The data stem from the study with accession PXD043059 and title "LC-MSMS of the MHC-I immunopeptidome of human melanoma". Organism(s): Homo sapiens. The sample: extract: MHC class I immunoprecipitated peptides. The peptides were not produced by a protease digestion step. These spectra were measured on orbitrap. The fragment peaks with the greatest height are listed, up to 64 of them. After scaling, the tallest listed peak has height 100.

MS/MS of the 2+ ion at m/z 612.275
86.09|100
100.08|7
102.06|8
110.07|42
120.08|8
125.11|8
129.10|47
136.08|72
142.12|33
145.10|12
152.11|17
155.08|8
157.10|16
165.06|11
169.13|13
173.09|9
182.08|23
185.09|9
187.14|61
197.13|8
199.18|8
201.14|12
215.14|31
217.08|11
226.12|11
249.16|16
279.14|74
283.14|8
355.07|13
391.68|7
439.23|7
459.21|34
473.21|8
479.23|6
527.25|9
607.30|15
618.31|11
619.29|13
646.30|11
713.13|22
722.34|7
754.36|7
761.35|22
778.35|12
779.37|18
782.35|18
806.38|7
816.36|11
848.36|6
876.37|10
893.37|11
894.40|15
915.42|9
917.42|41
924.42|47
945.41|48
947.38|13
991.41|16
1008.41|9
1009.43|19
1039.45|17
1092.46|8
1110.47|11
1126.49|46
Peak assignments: 136.08 is imm. Y, 157.10 is a2, 182.08 is y1, 185.09 is b2, 279.14 is y2, 391.68 is b6(2+), 473.21 is b7(2+), 619.29 is b5, 646.30 is int(YRYY), 754.36 is a6, 761.35 is y5, 782.35 is b6, 917.42 is a7, 924.42 is y6, 945.41 is b7, 1039.45 is y7, 1126.49 is y8
Suggested sequence: PSDYRYYPY
Probability correct: 99%
Molecular formula: C59H74N12O17 | Share of listed intensity explained: 38% | Cleavages seen: 8 of 8 | Protein match: Galectin-3-binding protein (LGALS3BP, Q08380) | Position in protein: 450-458 | Observed mass: 1222.535 Da | Stretches of unproven order: none